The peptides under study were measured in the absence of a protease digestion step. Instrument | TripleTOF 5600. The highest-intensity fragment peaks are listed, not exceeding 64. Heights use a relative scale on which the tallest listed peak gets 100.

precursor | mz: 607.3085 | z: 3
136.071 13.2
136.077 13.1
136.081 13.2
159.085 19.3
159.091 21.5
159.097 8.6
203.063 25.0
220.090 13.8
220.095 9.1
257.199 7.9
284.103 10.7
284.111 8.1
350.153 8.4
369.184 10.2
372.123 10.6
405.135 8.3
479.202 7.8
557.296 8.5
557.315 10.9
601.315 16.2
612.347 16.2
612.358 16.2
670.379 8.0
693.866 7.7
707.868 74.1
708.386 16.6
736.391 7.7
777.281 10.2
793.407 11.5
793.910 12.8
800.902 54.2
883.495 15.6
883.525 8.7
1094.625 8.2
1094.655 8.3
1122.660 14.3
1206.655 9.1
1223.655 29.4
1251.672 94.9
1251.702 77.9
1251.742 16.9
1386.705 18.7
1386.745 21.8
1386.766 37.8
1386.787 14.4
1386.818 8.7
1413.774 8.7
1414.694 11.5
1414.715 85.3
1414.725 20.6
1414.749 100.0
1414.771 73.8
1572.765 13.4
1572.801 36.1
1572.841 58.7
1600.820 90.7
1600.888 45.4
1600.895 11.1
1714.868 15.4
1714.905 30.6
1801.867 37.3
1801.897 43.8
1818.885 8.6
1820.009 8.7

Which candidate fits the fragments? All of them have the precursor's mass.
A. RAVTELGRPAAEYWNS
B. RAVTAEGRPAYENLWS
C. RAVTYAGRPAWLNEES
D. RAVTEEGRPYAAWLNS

A
Looking at matched b and y ions, we get 11 for A, 1 for B, 2 for C and 5 for D.

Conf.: 0.99
Matched peaks: 1414.749 -> b13, 1251.672 -> b12, 1600.820 -> b14, 707.868 -> b13^2, 1572.841 -> a14, 800.902 -> b14^2, 203.063 -> y2-17, 1386.745 -> a13, 159.091 -> imm W, 601.315 -> parent-18^3, 1714.868 -> b15, 1122.660 -> b11, 136.077 -> imm Y, 220.095 -> y2, 883.525 -> b8, 557.296 -> b5, 1094.655 -> a11, 670.379 -> b6